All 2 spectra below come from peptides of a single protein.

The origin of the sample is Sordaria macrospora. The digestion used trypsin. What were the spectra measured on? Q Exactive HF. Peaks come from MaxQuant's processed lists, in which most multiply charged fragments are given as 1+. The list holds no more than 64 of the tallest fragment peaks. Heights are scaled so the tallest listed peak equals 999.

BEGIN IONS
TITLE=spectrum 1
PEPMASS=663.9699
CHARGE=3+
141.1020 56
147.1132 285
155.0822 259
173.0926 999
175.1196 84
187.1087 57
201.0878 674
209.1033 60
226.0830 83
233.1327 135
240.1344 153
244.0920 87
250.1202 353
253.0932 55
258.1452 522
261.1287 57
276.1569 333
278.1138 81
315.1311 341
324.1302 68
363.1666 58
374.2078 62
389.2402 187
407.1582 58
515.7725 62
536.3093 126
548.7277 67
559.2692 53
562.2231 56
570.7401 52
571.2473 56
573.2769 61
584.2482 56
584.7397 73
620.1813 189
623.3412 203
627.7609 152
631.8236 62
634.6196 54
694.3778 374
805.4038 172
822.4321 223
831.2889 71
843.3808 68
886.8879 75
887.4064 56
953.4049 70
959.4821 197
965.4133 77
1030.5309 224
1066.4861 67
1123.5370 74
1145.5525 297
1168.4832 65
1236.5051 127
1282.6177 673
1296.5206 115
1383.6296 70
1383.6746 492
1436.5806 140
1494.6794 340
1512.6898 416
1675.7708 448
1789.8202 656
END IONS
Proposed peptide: AENYETHDAHQASFIEK, probability 0.99
Interpreted peaks:
| m/z | ion |
|---|---|
| 147.1132 | y1 |
| 173.0926 | a2 |
| 201.0878 | b2 |
| 209.1033 | internal-AH |
| 226.0830 | internal-EN-H2O |
| 244.0920 | internal-EN |
| 250.1202 | internal-NY-CO |
| 253.0932 | internal-HD |
| 258.1452 | y2-H2O |
| 276.1569 | y2 |
| 278.1138 | internal-NY |
| 315.1311 | b3 |
| 324.1302 | internal-HDA |
| 389.2402 | y3 |
| 407.1582 | internal-ENY |
| 515.7725 | y9(2+) |
| 536.3093 | y4 |
| 573.2769 | y10(2+) |
| 584.7397 | b10(2+) |
| 623.3412 | y5 |
| 694.3778 | y6 |
| 805.4038 | y7-NH3 |
| 822.4321 | y7 |
| 886.8879 | y15-NH3(2+) |
| 959.4821 | y8 |
| 1030.5309 | y9 |
| 1145.5525 | y10 |
| 1168.4832 | b10 |
| 1282.6177 | y11 |
| 1296.5206 | b11 |
| 1383.6746 | y12 |
| 1436.5806 | b13-H2O |
| 1494.6794 | y13-H2O |
| 1512.6898 | y13 |
| 1675.7708 | y14 |
| 1789.8202 | y15 |

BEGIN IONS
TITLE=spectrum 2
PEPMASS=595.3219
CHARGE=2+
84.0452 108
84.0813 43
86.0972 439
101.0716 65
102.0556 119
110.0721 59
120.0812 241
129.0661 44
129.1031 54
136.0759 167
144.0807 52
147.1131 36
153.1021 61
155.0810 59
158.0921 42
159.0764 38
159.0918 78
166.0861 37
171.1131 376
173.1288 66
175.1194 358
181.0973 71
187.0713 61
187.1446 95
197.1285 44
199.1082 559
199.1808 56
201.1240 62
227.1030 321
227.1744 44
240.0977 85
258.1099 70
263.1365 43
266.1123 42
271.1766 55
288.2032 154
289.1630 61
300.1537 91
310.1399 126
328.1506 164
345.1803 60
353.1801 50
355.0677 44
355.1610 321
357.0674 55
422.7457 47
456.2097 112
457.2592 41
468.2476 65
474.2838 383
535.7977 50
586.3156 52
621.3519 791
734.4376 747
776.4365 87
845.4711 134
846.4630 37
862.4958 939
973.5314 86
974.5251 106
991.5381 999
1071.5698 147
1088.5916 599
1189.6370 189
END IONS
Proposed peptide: TPEQLFWLR, probability 0.99
Interpreted peaks:
| m/z | ion |
|---|---|
| 84.0452 | imm E-H2O |
| 86.0972 | imm L/I |
| 101.0716 | imm Q |
| 102.0556 | imm E |
| 120.0812 | imm F |
| 158.0921 | y1-NH3 |
| 159.0918 | imm W |
| 171.1131 | a2 |
| 175.1194 | y1 |
| 181.0973 | b2-H2O |
| 199.1082 | b2 |
| 227.1030 | internal-PE |
| 240.0977 | internal-EQ-H2O |
| 258.1099 | internal-EQ |
| 271.1766 | y2-NH3 |
| 288.2032 | y2 |
| 300.1537 | a3 |
| 310.1399 | b3-H2O |
| 328.1506 | b3 |
| 355.1610 | internal-PEQ |
| 456.2097 | b4 |
| 457.2592 | y3-NH3 |
| 468.2476 | internal-PEQL |
| 474.2838 | y3 |
| 535.7977 | y8-H2O(2+) |
| 586.3156 | precursor-H2O(2+) |
| 621.3519 | y4 |
| 734.4376 | y5 |
| 845.4711 | y6-NH3 |
| 862.4958 | y6 |
| 973.5314 | y7-H2O |
| 991.5381 | y7 |
| 1071.5698 | y8-NH3 |
| 1088.5916 | y8 |
| 1189.6370 | precursor |

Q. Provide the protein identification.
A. Plasma membrane channel protein (SMACR_00943, A0A8S8ZTD7).

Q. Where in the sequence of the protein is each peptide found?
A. AENYETHDAHQASFIEK (364-380), TPEQLFWLR (704-712).

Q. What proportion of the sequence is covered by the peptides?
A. That is 26 of 738 residues, so 4%.